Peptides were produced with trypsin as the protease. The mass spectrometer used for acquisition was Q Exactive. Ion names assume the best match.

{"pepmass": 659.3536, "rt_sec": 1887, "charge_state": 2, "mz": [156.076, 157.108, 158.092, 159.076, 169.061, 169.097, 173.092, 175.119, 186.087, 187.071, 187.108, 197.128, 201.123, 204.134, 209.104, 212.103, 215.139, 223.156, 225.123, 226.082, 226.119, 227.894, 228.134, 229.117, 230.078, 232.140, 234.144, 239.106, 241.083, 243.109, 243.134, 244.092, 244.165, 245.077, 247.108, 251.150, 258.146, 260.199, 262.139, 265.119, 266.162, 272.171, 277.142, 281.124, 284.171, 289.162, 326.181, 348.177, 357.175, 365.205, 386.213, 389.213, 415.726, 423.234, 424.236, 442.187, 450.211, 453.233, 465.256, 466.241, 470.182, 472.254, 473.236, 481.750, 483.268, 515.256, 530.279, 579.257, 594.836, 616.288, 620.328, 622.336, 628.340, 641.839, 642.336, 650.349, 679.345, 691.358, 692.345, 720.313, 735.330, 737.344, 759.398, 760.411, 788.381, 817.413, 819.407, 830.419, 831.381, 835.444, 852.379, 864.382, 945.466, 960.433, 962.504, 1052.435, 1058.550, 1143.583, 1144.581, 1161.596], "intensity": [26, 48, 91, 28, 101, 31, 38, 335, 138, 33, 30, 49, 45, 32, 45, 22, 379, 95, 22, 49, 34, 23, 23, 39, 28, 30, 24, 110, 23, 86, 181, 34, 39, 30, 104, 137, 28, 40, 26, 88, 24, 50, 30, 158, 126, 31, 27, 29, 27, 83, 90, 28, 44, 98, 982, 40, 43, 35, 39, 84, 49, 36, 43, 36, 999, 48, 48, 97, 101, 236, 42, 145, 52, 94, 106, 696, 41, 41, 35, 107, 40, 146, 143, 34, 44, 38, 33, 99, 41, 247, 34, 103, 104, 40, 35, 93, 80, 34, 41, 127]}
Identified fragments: 175.119 (y1 +R), 232.140 (y2 +G), 289.162 (y3 +G), 386.213 (y4 +P), 483.268 (y5 +P), 424.236 (y8^2 +AHR), 481.750 (y9^2 +D), 594.836 (y11^2 +IL), 243.134 (b2 +EI), 679.345 (b6), 835.444 (b7 +R), 1143.583 (b11), 157.108 (y1-H2O), 158.092 (y1-NH3), 466.241 (y5-NH3), 622.336 (y6-NH3), 759.398 (y7-NH3), 415.726 (y8-NH3^2), 945.466 (y9-NH3), 473.236 (y9-NH3^2), 1058.550 (y10-NH3), 225.123 (b2-H2O), 453.233 (b4-H2O), 215.139 (a2), 650.349 (parent-H2O^2), 159.076 (DA-CO internal), 187.071 (DA internal), 201.123 (LD-CO internal), 209.104 (AH internal), 212.103 (PGG internal), 229.117 (LD internal), 365.205 (AHR internal), 1144.581 (b11+i)
Best hit: EILDAHRPPGGR
Certainty: 0.99
Mods: none | Explained intensity: 57% | Bond coverage: 10 of 11 | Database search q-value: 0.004 | Measured neutral mass: 1316.693 Da